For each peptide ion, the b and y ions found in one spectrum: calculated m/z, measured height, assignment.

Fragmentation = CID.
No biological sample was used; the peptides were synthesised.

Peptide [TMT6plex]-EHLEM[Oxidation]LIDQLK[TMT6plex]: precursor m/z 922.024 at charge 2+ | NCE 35
    (359.213) 12 "b1"
    (376.276) 38 "y1"
    (489.360) 12 "y2"
    (496.272) 25 "b2"
    (609.356) 25 "b3"
    (617.418) 100 "y3"
    (732.445) 38 "y4"
    (738.398) 38 "b4"
    (742.921) 12 "y10++"
    (845.529) 25 "y5"
    (958.613) 12 "y6"
    (1105.649) 12 "y7"
    (1111.602) 12 "b7"
    (1226.629) 62 "b8"
    (1234.691) 12 "y8"
    (1467.771) 12 "b10"

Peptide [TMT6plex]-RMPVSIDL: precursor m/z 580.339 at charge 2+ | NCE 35
    (247.129) 2 "y2"
    (357.220) 2 "b4++"
    (386.271) 3 "b1"
    (400.736) 7 "b5++"
    (457.278) 6 "b6++"
    (514.792) 100 "b7++"
    (517.312) 2 "b2"
    (643.366) 2 "y6"
    (713.433) 2 "b4"
    (800.465) 2 "b5"
    (913.549) 2 "b6"

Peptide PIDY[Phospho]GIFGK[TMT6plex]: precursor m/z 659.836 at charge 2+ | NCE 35
    (211.144) 2 "b2"
    (326.171) 9 "b3"
    (376.276) 22 "y1"
    (433.297) 68 "y2"
    (554.768) 4 "y7++"
    (569.201) 13 "b4"
    (580.366) 100 "y3"
    (611.310) 27 "y8++"
    (626.222) 19 "b5"
    (693.450) 12 "y4"
    (739.306) 34 "b6"
    (750.471) 21 "y5"
    (886.375) 18 "b7"
    (943.396) 5 "b8"
    (993.501) 12 "y6"
    (1108.528) 19 "y7"

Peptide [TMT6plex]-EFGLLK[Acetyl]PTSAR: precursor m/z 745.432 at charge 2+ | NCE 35
    (246.156) 2 "y2"
    (333.188) 2 "y3"
    (359.213) 36 "b1"
    (434.236) 2 "y4"
    (480.292) 2 "b6++"
    (506.281) 22 "b2"
    (528.818) 3 "b7++"
    (531.289) 55 "y5"
    (563.303) 24 "b3"
    (566.330) 2 "y10++"
    (579.342) 2 "b8++"
    (658.377) 1 "b10++"
    (676.387) 41 "b4"
    (701.394) 39 "y6"
    (789.471) 40 "b5"
    (814.478) 37 "y7"
    (927.562) 12 "y8"
    (959.576) 100 "b6"
    (984.584) 47 "y9"
    (1131.652) 63 "y10"
    (1157.677) 5 "b8"
    (1244.709) 4 "b9"
    (1315.746) 12 "b10"

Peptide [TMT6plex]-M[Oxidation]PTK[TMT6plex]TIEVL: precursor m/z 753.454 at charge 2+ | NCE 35
    (377.206) 17 "b1"
    (466.786) 3 "b4++"
    (517.309) 8 "b5++"
    (565.355) 3 "y8++"
    (573.852) 28 "b6++"
    (575.306) 4 "b3"
    (638.373) 100 "b7++"
    (687.907) 78 "b8++"
    (931.603) 3 "y6"
    (932.564) 1 "b4"
    (1033.612) 1 "b5"
    (1129.703) 45 "y8"
    (1146.696) 2 "b6"
    (1275.738) 2 "b7"

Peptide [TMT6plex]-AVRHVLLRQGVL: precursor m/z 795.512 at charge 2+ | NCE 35
    (301.207) 17 "b1"
    (400.276) 17 "b2"
    (416.250) 44 "y4"
    (453.298) 11 "b6++"
    (509.840) 17 "b7++"
    (556.377) 39 "b3"
    (572.352) 17 "y5"
    (587.890) 78 "b8++"
    (645.412) 11 "y11++"
    (651.920) 28 "b9++"
    (680.430) 39 "b10++"
    (685.436) 22 "y6"
    (693.436) 17 "b4"
    (729.965) 100 "b11++"
    (798.520) 11 "y7"
    (897.588) 33 "y8"
    (905.588) 17 "b6"
    (1018.672) 22 "b7"
    (1034.647) 94 "y9"
    (1174.773) 39 "b8"

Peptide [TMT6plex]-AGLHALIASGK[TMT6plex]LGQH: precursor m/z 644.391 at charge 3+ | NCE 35
    (301.207) 1 "b1"
    (304.690) 22 "b4++"
    (340.208) 52 "b5++"
    (341.157) 4 "y3"
    (358.229) 2 "b2"
    (396.750) 38 "b6++"
    (406.253) 2 "y5++"
    (434.764) 3 "y6++"
    (453.292) 26 "b7++"
    (454.241) 9 "y4"
    (471.313) 13 "b3"
    (478.280) 10 "y7++"
    (488.811) 11 "b8++"
    (513.798) 9 "y8++"
    (532.327) 5 "b9++"
    (570.340) 9 "y9++"
    (608.372) 10 "b4"
    (626.882) 8 "y10++"
    (662.401) 3 "y11++"
    (679.409) 6 "b5"
    (730.930) 2 "y12++"
    (739.466) 32 "b11++"
    (787.472) 2 "y13++"
    (792.493) 8 "b6"
    (796.008) 34 "b12++"
    (811.499) 5 "y5"
    (815.983) 2 "y14++"
    (824.519) 22 "b13++"
    (868.520) 13 "y6"
    (888.548) 100 "b14++"
    (905.577) 7 "b7"
    (955.552) 16 "y7"
    (976.614) 5 "b8"
    (1026.589) 16 "y8"
    (1063.646) 1 "b9"
    (1139.673) 4 "y9"

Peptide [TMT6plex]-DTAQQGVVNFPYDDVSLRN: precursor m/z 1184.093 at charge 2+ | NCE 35
    (345.197) 10 "b1"
    (402.246) 4 "y3"
    (446.245) 13 "b2"
    (489.278) 12 "y4"
    (517.282) 19 "b3"
    (588.346) 41 "y5"
    (645.341) 33 "b4"
    (703.373) 65 "y6"
    (773.399) 45 "b5"
    (818.400) 6 "y7"
    (830.421) 46 "b6"
    (861.926) 2 "y15++"
    (925.955) 2 "y16++"
    (929.489) 93 "b7"
    (981.464) 7 "y8"
    (1011.998) 2 "y18++"
    (1028.557) 80 "b8"
    (1078.516) 97 "y9"
    (1118.066) 40 "b18++"
    (1142.600) 72 "b9"
    (1225.585) 32 "y10"
    (1289.669) 100 "b10"
    (1339.628) 46 "y11"
    (1386.721) 2 "b11"
    (1438.696) 47 "y12"
    (1537.765) 7 "y13"
    (1549.785) 8 "b12"
    (1594.786) 30 "y14"
    (1664.812) 61 "b13"
    (1722.845) 7 "y15"
    (1779.839) 46 "b14"
    (1850.903) 4 "y16"
    (1878.907) 7 "b15"
    (1921.940) 5 "y17"
    (1965.939) 2 "b16"